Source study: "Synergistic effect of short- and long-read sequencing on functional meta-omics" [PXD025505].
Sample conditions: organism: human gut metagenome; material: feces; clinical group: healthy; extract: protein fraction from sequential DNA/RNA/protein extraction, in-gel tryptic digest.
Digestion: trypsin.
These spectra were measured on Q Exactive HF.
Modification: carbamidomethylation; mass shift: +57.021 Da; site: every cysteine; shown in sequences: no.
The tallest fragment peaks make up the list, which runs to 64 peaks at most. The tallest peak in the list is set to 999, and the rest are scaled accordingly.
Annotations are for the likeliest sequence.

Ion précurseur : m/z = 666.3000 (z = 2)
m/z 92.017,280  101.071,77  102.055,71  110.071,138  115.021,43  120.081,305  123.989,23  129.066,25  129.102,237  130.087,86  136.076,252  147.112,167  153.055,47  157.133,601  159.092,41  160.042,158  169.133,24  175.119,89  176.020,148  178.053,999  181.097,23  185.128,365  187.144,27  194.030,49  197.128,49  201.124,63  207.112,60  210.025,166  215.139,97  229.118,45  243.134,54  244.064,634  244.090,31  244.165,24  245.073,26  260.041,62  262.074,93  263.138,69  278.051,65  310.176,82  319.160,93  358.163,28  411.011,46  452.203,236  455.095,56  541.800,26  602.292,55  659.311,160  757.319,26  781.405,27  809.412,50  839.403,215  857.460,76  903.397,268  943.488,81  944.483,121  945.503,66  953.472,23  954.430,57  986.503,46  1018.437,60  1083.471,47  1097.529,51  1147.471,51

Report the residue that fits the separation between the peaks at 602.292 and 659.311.
The distance between the peaks is 57.019, which fits the residue mass of glycine (G), 57.021.

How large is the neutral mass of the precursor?
1330.585 Da. Working: subtract the proton mass 1.00728 from the m/z, then multiply by 2.

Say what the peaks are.
102.055 = imm E | 129.102 = y1-H2O | 130.087 = y1-NH3 | 147.112 = y1 | 157.133 = a2 | 159.092 = imm W | 185.128 = b2 | 319.160 = y3 | 452.203 = y8++ | 602.292 = y5 | 659.311 = y6 | 839.403 = y8-CH4SO | 903.397 = y8 | 954.430 = y9-CH4SO | 1083.471 = y10-CH4SO | 1147.471 = y10

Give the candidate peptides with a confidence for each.
ALEDPM(ox)GPWGDK [0.99]

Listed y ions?
y1, y3, y5, y6, y8 and y10.

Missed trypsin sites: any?
There are none.